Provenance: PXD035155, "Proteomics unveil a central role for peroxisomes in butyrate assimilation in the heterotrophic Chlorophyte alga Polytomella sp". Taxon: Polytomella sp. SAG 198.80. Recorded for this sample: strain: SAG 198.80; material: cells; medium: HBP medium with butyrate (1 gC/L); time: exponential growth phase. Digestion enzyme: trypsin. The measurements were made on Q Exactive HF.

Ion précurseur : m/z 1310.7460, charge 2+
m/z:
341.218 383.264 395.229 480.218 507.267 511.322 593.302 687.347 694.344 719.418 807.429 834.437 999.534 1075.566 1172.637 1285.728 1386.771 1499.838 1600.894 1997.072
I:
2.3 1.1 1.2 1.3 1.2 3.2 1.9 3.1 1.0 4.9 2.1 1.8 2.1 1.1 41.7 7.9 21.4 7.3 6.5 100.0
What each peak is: 1997.072 [y19]; 1172.637 [y10]; 1386.771 [y12]; 1285.728 [y11]; 1499.838 [y13]; 1600.894 [y14]; 719.418 [y6]; 511.322 [b5]; 341.218 [b3]; 834.437 [y7]; 507.267 [y4]
Best hit: LVQIGIPGGNATITLPLQDIVFGQR
Match confidence: good, 90%
Mods: none
Monoisotopic mass: 2619.4748 Da
Explained intensity: 93%
Protein match: Alcohol dehydrogenase-like C-terminal domain-containing protein (PPAR00522_LOCUS15429, A0A7S0V6N0)
Position in protein: 78-102
Precursor neutral mass: 2619.477 Da